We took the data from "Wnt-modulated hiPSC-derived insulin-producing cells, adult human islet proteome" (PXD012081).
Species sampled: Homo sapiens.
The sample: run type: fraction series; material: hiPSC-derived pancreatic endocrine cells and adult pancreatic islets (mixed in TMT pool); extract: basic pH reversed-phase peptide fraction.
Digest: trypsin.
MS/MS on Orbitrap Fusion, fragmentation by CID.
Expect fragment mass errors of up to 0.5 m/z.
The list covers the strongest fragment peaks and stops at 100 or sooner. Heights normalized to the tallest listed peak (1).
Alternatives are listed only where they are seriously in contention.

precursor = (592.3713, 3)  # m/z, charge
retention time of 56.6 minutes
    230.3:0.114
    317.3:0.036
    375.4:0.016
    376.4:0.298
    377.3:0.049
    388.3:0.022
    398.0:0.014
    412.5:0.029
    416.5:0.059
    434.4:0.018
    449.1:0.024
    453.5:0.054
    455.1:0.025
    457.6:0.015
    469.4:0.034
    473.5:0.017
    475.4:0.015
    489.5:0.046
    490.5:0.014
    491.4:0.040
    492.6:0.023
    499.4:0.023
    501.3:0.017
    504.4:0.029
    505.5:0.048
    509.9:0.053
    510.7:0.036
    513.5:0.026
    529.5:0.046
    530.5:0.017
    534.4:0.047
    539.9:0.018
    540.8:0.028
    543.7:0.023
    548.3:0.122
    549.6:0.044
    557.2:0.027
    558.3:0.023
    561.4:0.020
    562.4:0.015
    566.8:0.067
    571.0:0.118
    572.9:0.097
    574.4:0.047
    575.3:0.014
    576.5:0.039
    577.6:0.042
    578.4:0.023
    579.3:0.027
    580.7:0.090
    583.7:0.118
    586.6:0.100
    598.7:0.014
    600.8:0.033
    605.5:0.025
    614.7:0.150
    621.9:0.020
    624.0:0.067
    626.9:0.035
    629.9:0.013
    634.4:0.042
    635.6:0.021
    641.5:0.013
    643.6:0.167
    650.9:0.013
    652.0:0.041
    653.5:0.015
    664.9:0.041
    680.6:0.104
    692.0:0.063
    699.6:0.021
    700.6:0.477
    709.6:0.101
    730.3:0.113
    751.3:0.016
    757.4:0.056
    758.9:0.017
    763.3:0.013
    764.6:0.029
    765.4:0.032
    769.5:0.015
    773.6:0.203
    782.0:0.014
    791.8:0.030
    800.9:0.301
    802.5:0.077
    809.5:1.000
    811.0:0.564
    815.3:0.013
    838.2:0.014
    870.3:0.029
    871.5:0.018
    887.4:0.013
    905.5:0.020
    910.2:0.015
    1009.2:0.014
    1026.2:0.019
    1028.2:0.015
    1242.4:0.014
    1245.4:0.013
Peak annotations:
m/z 376.4: y1
m/z 491.4: y2
m/z 548.3: y3
m/z 509.9: y5++
m/z 624.0: y7++
m/z 680.6: y8++
m/z 730.3: y9++
m/z 317.3: b1
m/z 529.5: b3
m/z 643.6: b4
m/z 757.4: b5
m/z 614.7: b7++
m/z 700.6: b9++
m/z 388.3: a2
m/z 586.6: parent-H2O+++
m/z 377.3: y1 isotope
m/z 530.5: b3 isotope
Ranking:
* (tmt)-SVLNNLK(tmt)GDK(tmt) - 99%
Molecular formula: C70[13C]12H142N17[15N]3O22
Bond coverage: 8 of 9
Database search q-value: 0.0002
From protein: General transcription factor IIE subunit 1 (GTF2E1, P29083)
Neutral mass: 1774.092 Da
Residues whose order the peaks leave open: L6-K7